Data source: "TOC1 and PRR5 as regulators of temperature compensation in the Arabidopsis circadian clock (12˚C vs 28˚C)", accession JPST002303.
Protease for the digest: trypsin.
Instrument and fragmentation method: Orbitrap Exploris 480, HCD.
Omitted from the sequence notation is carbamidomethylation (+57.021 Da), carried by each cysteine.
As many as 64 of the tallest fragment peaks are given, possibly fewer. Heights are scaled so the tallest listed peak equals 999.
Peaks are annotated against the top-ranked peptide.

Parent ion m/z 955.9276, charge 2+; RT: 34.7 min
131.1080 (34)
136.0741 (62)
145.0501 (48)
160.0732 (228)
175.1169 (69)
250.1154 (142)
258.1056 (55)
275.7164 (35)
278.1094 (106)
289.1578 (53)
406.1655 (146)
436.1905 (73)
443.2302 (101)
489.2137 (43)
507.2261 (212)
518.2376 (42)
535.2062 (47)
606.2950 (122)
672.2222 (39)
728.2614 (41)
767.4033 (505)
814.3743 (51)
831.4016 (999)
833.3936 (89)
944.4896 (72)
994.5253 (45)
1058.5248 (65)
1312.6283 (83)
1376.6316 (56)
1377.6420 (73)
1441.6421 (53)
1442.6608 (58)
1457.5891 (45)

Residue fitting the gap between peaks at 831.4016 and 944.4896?
The residue matching the gap of 113.0880 is leucine or isoleucine (L/I), residue mass 113.0841.

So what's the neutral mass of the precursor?
1909.841 Da, found by subtracting 1.00728 from the m/z and multiplying the difference by 2.

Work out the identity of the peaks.
y(1) 175.1169, y(2) 289.1578, y(3) 436.1905, y(4) 507.2261, y(5) 606.2950, y(7) 831.4016, y(8) 944.4896, y(9) 1058.5248, y(12) 1376.6316, b(2) 278.1094, b(3) 406.1655, b(4) 535.2062, y(4)-CH4SO 443.2302, y(4)-H2O 489.2137, y(7)-CH4SO 767.4033, y(7)-NH3 814.3743, y(9)-CH4SO 994.5253, y(12)-CH4SO 1312.6283, a(2) 250.1154, int. QE 258.1056, immonium Y 136.0741, y(12) iso1 1377.6420

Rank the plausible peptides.
NYQEGNM(+15.99)NIPQVAM(+15.99)NR
Confidence: 99%
Competing matches: none in contention